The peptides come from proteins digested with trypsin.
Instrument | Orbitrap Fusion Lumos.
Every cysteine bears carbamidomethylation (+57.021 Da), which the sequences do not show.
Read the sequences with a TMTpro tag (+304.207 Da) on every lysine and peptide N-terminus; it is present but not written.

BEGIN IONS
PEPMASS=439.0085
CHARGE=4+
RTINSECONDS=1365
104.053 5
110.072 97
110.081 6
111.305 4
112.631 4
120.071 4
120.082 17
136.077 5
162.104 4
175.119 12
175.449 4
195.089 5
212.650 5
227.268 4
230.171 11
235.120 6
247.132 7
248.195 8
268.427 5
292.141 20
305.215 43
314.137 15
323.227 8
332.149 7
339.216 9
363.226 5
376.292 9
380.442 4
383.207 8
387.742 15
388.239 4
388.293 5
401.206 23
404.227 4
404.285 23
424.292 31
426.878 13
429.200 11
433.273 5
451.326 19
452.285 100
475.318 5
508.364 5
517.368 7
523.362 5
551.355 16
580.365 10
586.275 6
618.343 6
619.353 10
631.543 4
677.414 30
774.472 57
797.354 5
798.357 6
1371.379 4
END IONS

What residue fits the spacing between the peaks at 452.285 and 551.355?
That is a gap of 99.070, so it matches valine (V) (residue mass 99.068).

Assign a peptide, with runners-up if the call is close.
FVPGHHPPEK [near certain, 99%]

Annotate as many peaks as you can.
451.326 y1 +K, 580.365 y2 +E, 677.414 y3 +P, 339.216 y3^2, 774.472 y4 +P, 387.742 y4^2, 452.285 b1 +F, 551.355 b2 +V, 424.292 a1, 523.362 a2, 195.089 GH internal, 235.120 HP internal, 292.141 PGH internal, 332.149 GHH internal, 429.200 PGHH internal, 110.072 imm. H, 120.082 imm. F, 305.215 whole tag

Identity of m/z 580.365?
The signal at m/z 580.365 is annotated y2: the last 2 residues (EK), charge 1+.

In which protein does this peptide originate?
Heat shock 70 kDa protein 12B (Hspa12b, Q9CZJ2), residues 551 to 560.